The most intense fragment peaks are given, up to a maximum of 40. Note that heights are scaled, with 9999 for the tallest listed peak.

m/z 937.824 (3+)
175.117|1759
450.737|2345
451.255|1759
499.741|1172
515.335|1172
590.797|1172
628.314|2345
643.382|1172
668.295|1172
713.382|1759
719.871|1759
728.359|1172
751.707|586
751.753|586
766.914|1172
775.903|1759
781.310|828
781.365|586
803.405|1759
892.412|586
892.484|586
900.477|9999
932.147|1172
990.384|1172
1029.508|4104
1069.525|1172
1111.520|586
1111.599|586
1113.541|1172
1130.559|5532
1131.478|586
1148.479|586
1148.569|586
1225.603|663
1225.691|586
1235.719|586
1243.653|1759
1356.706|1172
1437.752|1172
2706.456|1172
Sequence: SGIPNEKLTEADLSLLTEPC[Carbamidomethyl]AGNLIR
Probability: 0.90
Runners-up: -
Mods: carbamidomethylation on C20
Elemental formula: C120H203N33O42S
Calculated mass: 2810.4484 Da
Cleavages seen: 11 of 25
Order taken from the database: S1-E10, A11-D12, L13-S14, A21-G22, N23-I25
Interpreted peaks:
- y1, 175.12
- y8^2, 450.74
- y4, 515.34
- b12^2, 628.31
- y6, 643.38
- y13-H2O^2, 713.38
- b14-NH3^2, 719.87
- b14^2, 728.36
- b15-H2O^2, 775.90
- y7, 803.41
- y8, 900.48
- precursor-NH3^3, 932.15
- y9, 1029.51
- b10, 1069.53
- y10-NH3, 1113.54
- y10, 1130.56
- y11, 1243.65
- y12, 1356.71
- y25-H2O, 2706.46

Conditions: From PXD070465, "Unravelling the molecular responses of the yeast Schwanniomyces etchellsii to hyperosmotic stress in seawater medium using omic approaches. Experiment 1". Experimental condition: organism: Schwanniomyces etchellsii; strain: CECT 11406; material: yeast cells. Digestion of the proteins employed trypsin. Spectra from TripleTOF 6600+.